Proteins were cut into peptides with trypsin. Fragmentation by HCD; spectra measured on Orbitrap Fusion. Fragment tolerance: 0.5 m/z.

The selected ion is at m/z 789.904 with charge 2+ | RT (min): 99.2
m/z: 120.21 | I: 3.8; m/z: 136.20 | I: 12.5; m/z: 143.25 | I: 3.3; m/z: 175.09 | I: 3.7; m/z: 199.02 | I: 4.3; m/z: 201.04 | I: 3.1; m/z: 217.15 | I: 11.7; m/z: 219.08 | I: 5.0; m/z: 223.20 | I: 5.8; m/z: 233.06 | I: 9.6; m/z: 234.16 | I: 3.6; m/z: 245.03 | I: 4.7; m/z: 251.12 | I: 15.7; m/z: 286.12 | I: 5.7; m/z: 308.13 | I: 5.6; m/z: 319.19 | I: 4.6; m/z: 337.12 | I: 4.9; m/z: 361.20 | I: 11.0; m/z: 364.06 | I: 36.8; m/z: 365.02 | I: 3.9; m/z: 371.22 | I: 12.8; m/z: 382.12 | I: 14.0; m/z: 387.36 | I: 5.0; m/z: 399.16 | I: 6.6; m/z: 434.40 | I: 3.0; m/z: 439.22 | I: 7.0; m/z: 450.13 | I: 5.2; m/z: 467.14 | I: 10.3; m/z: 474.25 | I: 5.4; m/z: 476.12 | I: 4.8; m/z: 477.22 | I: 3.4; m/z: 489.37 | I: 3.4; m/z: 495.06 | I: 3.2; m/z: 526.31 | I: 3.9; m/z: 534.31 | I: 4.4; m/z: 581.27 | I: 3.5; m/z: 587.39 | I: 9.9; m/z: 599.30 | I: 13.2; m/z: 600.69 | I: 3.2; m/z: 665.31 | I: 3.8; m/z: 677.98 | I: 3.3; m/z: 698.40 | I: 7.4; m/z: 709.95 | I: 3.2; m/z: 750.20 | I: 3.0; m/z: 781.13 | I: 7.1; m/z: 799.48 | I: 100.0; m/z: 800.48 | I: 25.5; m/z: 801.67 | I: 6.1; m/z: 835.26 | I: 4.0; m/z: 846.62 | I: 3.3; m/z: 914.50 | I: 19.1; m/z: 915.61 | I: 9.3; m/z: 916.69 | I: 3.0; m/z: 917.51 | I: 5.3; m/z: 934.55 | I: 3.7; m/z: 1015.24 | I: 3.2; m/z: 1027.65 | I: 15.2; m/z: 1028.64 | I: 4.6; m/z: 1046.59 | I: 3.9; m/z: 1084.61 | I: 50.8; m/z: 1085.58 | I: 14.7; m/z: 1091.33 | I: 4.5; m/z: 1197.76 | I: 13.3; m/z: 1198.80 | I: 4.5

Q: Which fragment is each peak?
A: y(1) +R = 175.09, y(2) +W = 361.20, y(3) +I = 474.25, y(4) +L = 587.39, y(6) +PD = 799.48, y(7) +D = 914.50, y(8) +L = 1027.65, y(9) +G = 1084.61, y(10) +I = 1197.76, y(10)²⁺ = 599.30, b(2) +YS = 251.12, b(3) +M = 382.12, b(6) +IGL = 665.31, b(2)-H2O = 233.06, b(3)-H2O = 364.06, b(5)-H2O = 534.31, a(2) = 223.20, a(4) = 467.14, b(3)-H2O iso1 = 365.02, y(6) iso1 = 800.48, y(7) iso1 = 915.61, y(8) iso1 = 1028.64, y(9) iso1 = 1085.58, y(10) iso1 = 1198.80

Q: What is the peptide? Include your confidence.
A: YSMIGLDPDLIWR (prob. 99%)

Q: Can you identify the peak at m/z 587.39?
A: m/z 587.39 is identified as y(4), representing the last 4 residues (LIWR), charge 1+.

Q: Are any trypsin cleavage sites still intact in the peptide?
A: It has none.

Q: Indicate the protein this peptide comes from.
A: Anthranilate synthase component 1 (trpE, A0AAX3WET3), residues 62 to 74.

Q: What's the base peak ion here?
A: m/z 799.48 is y(6): the last 6 residues (PDLIWR), charge 1+.